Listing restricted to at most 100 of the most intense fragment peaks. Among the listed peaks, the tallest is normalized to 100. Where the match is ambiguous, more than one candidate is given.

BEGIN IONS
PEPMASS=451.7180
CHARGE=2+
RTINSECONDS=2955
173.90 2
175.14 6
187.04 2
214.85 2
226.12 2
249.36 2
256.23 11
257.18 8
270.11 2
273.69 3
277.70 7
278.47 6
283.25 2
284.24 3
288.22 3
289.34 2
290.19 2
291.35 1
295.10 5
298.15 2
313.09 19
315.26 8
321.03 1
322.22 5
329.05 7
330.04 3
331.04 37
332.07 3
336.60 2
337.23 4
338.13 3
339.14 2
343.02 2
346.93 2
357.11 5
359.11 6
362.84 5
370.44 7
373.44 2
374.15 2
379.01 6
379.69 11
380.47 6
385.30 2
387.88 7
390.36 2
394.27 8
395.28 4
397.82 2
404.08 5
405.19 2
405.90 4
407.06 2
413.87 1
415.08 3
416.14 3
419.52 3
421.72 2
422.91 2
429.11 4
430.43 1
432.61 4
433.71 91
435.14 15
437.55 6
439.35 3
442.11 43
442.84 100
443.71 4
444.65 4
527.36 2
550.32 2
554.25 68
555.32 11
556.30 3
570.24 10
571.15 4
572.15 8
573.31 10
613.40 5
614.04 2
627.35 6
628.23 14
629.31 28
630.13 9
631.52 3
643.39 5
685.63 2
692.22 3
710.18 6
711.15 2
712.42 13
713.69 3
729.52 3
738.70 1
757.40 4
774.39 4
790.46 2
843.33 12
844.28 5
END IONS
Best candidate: none found
Neutral mass: 901.421 Da

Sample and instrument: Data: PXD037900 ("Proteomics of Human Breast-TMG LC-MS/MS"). Sample conditions: organism: Homo sapiens; material: decellularized breast tissue extracellular matrix; method: nanoLC-MS/MS, LTQ-Orbitrap Elite. The enzyme used for digestion was trypsin. Frag. method: CID. Fragment masses are of low resolution, good to about 0.5 m/z.